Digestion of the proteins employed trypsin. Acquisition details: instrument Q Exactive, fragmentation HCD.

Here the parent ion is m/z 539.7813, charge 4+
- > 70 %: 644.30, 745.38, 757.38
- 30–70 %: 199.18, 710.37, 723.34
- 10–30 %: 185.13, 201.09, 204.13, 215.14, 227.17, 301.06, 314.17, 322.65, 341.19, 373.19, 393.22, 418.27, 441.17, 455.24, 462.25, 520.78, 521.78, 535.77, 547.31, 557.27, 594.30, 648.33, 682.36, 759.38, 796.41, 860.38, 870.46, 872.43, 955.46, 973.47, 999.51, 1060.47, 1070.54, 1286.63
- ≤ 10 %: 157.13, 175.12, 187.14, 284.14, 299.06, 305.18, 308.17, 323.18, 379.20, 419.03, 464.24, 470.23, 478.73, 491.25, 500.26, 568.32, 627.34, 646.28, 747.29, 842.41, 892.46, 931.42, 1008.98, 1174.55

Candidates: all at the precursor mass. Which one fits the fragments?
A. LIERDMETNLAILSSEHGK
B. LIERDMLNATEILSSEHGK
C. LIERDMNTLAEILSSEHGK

Best fit: C
Count of matched b and y ions: 13 for A, 15 for B and 19 for C.

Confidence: firm
Peak identities: 157.13: LA-CO internal; 185.13: LA internal; 187.14: TL-CO internal; 199.18: a2+; 201.09: AE internal; 204.13: y2+; 215.14: TL internal; 227.17: b2+; 314.17: b5++; 322.65: y6++; 323.18: y3-H2O+; 341.19: y3+; 379.20: y7++; 441.17: SSEH internal; 470.23: y4+; 478.73: b8-NH3++; 491.25: y9-H2O++; 500.26: y9++; 535.77: y10++; 557.27: y5+; 627.34: b5+; 644.30: y6+; 757.38: y7+; 870.46: y8+; 872.43: b7+; 955.46: b8-H2O+; 973.47: b8+; 999.51: y9+; 1070.54: y10+; 1286.63: b11+
Probable second peptide in the scan: GHIFLNNIYELTGK (3+), giving 305.18: y3+; 308.17: b3+; 418.27: y4+; 455.24: b4+; 547.31: y5+; 568.32: b5+; 682.36: b6+; 710.37: y6+; 796.41: b7+